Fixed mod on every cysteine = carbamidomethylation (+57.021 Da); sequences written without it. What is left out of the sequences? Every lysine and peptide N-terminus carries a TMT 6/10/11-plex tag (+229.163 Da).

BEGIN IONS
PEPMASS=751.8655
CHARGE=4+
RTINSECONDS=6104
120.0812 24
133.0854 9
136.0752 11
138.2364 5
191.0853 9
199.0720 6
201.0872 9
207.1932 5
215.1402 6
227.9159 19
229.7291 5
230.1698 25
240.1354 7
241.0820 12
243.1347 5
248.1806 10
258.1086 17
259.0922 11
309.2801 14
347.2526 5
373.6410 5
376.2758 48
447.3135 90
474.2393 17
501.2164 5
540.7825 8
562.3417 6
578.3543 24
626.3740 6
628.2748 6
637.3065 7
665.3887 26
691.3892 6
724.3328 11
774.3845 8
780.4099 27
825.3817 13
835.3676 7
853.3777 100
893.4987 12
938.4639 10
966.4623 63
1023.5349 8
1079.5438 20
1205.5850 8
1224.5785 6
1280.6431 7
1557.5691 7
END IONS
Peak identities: 853.3777 [b5], 447.3135 [y2], 966.4623 [b6], 376.2758 [y1], 780.4099 [y5], 665.3887 [y4], 230.1698 [whole tag], 578.3543 [y3], 1079.5438 [b7], 258.1086 [GEA internal], 474.2393 [b2], 825.3817 [a5], 241.0820 [EE-H2O internal], 893.4987 [y6], 724.3328 [b4], 136.0752 [imm Y], 259.0922 [EE internal], 938.4639 [a6], 201.0872 [EA internal], 1205.5850 [b9-H2O], 637.3065 [b3], 835.3676 [b5-H2O], 215.1402 [EI-CO internal], 243.1347 [EI internal], 501.2164 [LEEE internal]
Best candidate: EDYSEIIGSMGEALEEELDSMAK - 99%
Modified residues: only the fixed ones | Formula: C122[13C]8H208N26[15N]2O48S2 | Explained intensity: 75% | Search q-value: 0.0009 | Source protein: Programmed cell death protein 2 (PDCD2, Q16342) | Order not fixed by the main ion series: E1-D2, G8-E17

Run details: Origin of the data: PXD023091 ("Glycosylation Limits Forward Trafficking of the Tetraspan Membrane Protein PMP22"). Species: Homo sapiens. Conditions of this sample: strain: HEK293; material: cell lysate; treatment: anti-myc co-immunoprecipitation (PMP22 bait); extract: anti-myc immunoprecipitate; method: TMT 6-plex, MudPIT LC-MS/MS. The protease used was trypsin. Fragmentation used: HCD.